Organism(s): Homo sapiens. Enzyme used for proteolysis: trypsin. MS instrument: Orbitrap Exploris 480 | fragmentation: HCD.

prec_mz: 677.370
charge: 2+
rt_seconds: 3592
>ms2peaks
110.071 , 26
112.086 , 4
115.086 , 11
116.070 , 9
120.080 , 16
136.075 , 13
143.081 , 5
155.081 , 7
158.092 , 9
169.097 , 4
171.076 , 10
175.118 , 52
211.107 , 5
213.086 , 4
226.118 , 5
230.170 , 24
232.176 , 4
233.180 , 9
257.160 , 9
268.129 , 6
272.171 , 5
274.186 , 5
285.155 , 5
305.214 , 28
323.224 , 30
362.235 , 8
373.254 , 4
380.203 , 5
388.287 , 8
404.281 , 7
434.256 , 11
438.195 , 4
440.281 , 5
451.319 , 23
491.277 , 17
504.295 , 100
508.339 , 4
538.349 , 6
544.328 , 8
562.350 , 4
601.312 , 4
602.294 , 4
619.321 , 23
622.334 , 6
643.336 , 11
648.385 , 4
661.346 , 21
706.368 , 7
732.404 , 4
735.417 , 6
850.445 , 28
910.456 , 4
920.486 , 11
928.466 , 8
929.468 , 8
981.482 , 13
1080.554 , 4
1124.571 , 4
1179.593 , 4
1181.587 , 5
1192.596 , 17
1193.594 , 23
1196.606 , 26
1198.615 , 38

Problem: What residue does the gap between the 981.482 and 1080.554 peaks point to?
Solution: They sit 99.072 apart, and that matches valine (V) (residue mass 99.068).

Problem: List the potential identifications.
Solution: [+304.2071]-ESTLN[+0.9840]MVVR [99%]

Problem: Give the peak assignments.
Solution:
504.295 → y(4)
175.118 → y(1)
305.214 → tag ion
850.445 → b(5)
619.321 → y(5)
981.482 → b(6)
920.486 → y(8)
434.256 → b(1)
257.160 → y(2)-NH3
158.092 → y(1)-NH3
622.334 → b(3)
735.417 → b(4)
274.186 → y(2)
732.404 → y(6)
1080.554 → b(7)
112.086 → immonium R-NH3
602.294 → y(5)-NH3
373.254 → y(3)

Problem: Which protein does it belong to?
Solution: Serine protease HTRA1 (HTRA1, Q92743), residues 455 to 463.

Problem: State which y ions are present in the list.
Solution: y1, y2, y3, y4, y5, y6 and y8.

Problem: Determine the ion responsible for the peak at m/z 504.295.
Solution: The peak at m/z 504.295 is the ion y(4), which here means the last 4 residues (MVVR), charge 1+.